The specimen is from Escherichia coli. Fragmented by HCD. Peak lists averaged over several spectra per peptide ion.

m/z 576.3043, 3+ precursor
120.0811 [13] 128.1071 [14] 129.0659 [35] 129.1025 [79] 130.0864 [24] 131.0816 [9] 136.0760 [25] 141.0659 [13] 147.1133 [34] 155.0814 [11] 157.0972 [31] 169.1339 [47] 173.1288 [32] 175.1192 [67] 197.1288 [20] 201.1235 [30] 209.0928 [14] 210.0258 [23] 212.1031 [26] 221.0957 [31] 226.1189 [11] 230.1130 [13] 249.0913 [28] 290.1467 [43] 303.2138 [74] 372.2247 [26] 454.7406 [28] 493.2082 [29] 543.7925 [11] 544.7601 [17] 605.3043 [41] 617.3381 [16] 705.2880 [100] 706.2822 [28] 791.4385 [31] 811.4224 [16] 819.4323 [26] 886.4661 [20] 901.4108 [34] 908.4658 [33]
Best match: RIYGDTIPGHQADKR
Match confidence: 90%
Modified residues: none
Elemental formula: C74H119N25O23
Bonds covered: 6 of 14
From protein: Succinate-semialdehyde dehydrogenase [NADP(+)] GabD (gabD, P25526)
Order not fixed by the main ion series: R1-D5, T6-I7, G9-H10, Q11-D13
Marked peaks: 136.0760: immonium Y, 175.1192: y1, 303.2138: y2, 454.7406: y8++, 605.3043: b5, 617.3381: y5, 791.4385: a7, 811.4224: y7, 819.4323: b7, 908.4658: y8